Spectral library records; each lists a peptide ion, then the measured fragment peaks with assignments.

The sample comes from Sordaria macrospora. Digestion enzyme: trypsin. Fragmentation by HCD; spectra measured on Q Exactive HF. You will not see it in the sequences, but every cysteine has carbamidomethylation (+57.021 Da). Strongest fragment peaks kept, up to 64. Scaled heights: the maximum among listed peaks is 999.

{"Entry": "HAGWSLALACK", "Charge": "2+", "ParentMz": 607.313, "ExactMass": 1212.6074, "peak_list": {"84.045": 70, "84.082": [185, "Imm-K-NH3"], "86.097": [143, "Imm-L/I"], "101.072": 56, "110.072": [999, "Imm-H"], "118.490": 28, "120.082": 42, "129.103": [169, "y1-H2O"], "130.087": [132, "y1-NH3"], "131.373": 33, "133.043": [144, "Imm-C(cam)"], "136.087": 51, "147.114": [190, "y1"], "159.092": [76, "Imm-W"], "164.082": 41, "181.109": [421, "a2"], "187.784": 38, "192.078": 36, "200.139": 37, "209.104": [706, "b2"], "225.043": 59, "232.077": [35, "AC internal"], "248.114": [44, "b3-H2O"], "266.126": [36, "b3"], "289.133": [54, "y2-H2O"], "290.115": [39, "y2-NH3"], "299.063": 33, "305.080": 48, "307.144": [309, "y2"], "342.290": 32, "378.181": [239, "y3"], "424.208": 37, "487.262": 36, "491.267": [133, "y4"], "515.256": 41, "552.276": 34, "562.307": [47, "y5"], "652.324": [63, "b6"], "675.395": [45, "y6"], "723.356": [209, "b7"], "762.422": [64, "y7"], "803.618": 29, "836.442": [67, "b8"], "907.482": [49, "b9"], "1005.511": 172, "1076.558": [68, "y10"], "1077.548": 36}}
Reliability: high